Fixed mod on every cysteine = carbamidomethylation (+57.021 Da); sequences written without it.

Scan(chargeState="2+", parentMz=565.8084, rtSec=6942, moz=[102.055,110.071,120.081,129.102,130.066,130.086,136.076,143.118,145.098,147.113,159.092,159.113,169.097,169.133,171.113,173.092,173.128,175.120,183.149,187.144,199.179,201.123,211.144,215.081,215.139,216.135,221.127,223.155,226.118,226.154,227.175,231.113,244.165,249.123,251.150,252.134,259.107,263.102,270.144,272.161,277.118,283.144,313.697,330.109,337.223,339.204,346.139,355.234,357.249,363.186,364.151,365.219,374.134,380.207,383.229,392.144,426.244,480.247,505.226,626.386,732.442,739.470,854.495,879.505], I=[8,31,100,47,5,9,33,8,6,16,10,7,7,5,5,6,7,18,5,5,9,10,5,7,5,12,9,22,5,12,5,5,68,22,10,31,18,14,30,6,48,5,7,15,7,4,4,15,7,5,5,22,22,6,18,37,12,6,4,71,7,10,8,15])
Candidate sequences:
#1 (+27.99)-TFDLPATIPK, leaning, 80%
Neutral mass: 1129.602 Da
Peak identities: y1 (147.113); y2 (244.165); y3 (357.249); y6 (626.386); y6^2+ (313.697); y7 (739.470); y8 (854.495); b2 (277.118); b3 (392.144); b4 (505.226); y1-H2O (129.102); y1-NH3 (130.086); y2-H2O (226.154); b2-H2O (259.107); b3-H2O (374.134); a1 (102.055); a2 (249.123); a3 (364.151); internal AT-CO (145.098); internal PA (169.097); internal AT (173.092); internal LP-CO (183.149); internal TI-CO (187.144); internal LP (211.144); internal TI (215.139); internal PAT-H2O (252.134); internal FD (263.102); internal PAT (270.144); internal LPAT (383.229); imm(F) (120.081)

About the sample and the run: The sample analysed here came from Mus musculus. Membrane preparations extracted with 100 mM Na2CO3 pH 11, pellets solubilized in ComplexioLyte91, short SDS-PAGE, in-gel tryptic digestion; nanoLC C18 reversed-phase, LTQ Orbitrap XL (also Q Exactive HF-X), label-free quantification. The sample: genotype: wild type; material: lung; extract: integral membrane fraction (carbonate-extracted); time: adult. Digestion: trypsin.